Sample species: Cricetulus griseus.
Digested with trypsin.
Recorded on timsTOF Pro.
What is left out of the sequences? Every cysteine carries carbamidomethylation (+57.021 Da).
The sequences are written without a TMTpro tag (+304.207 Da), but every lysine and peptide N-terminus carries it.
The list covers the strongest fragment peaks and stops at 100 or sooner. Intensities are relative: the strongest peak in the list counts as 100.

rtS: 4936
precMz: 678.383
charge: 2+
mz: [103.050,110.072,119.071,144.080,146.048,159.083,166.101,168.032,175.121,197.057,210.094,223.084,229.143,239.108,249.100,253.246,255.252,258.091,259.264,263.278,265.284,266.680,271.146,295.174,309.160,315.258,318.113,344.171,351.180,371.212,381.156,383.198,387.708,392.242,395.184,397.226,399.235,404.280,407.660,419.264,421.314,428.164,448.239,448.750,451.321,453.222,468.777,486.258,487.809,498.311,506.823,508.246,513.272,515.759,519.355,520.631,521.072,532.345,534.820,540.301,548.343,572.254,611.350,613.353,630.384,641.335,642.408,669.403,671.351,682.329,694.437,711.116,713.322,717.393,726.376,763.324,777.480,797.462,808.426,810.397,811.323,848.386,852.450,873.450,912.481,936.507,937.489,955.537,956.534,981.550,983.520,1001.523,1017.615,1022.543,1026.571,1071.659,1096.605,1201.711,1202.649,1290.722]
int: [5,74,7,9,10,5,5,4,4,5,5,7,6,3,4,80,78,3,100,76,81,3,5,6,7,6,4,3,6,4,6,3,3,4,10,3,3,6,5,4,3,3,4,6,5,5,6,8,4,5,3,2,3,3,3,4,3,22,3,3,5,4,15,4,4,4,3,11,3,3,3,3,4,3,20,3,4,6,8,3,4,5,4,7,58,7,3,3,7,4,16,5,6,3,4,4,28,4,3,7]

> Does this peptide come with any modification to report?
No, none to report.

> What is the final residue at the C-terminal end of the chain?
Residue: leucine or isoleucine (L/I).

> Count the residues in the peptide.
9 residues long.

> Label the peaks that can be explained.
404.280	b1 +V
532.345	b2 +Q
669.403	b3 +H
797.462	b4 +Q
399.235	b4^2+
912.481	b5 +D
983.520	b6 +A
1096.605	b7 +L
448.239	b5-NH3^2+
540.301	b7-NH3^2+
110.072	imm(H)

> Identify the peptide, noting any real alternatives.
VQHQDALQI
Confidence: 0.95

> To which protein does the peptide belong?
Importin subunit beta-1 (I79_005692, G3H5V0), residues 1220 to 1228; the same sequence is also encoded elsewhere (other genes: 2).

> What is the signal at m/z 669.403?
m/z 669.403 is b3: the first 3 residues (VQH), charge 1+.

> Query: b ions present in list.
b1, b2, b3, b4, b5, b6 and b7.

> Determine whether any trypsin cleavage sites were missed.
Missed sites: 0.